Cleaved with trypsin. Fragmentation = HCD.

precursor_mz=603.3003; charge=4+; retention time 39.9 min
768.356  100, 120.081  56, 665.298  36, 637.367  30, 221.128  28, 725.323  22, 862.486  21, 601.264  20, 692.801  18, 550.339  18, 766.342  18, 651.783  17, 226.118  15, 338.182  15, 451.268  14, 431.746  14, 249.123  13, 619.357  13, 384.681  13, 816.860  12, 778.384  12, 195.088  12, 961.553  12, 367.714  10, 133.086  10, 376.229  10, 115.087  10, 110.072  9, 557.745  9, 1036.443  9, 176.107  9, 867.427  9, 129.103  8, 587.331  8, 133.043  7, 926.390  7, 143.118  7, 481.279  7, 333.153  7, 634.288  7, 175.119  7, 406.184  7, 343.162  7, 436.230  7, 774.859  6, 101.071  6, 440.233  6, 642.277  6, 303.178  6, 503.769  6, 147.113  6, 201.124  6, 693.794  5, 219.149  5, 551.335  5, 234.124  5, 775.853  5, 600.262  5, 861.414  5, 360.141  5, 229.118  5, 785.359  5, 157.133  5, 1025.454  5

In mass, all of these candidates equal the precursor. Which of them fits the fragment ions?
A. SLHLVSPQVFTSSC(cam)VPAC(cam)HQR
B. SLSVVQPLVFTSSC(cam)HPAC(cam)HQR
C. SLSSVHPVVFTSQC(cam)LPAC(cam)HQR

Candidate A: SLHLVSPQVFTSSC(cam)VPAC(cam)HQR. In terms of matched b and y ions, the counts are 23 for A, 7 for B and 7 for C.

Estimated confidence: 0.99
Fragment annotation: imm. Q 101.071, imm. H 110.072, imm. F 120.081, imm. C(cam) 133.043, y1 175.119, b2 201.124, internal FT-CO 221.128, internal PQ 226.118, internal FT 249.123, y2 303.178, b3 338.182, y8(3+) 343.162, b7(2+) 367.714, y6(2+) 384.681, b8(2+) 431.746, y3 440.233, b4 451.268, b9(2+) 481.279, b5 550.339, y9(2+) 557.745, y4 600.262, y10(2+) 601.264, b6-H2O 619.357, b6 637.367, y11(2+) 651.783, y12(2+) 725.323, y13-NH3(2+) 766.342, y6 768.356, y13(2+) 774.859, b8 862.486, y7 867.427, b9 961.553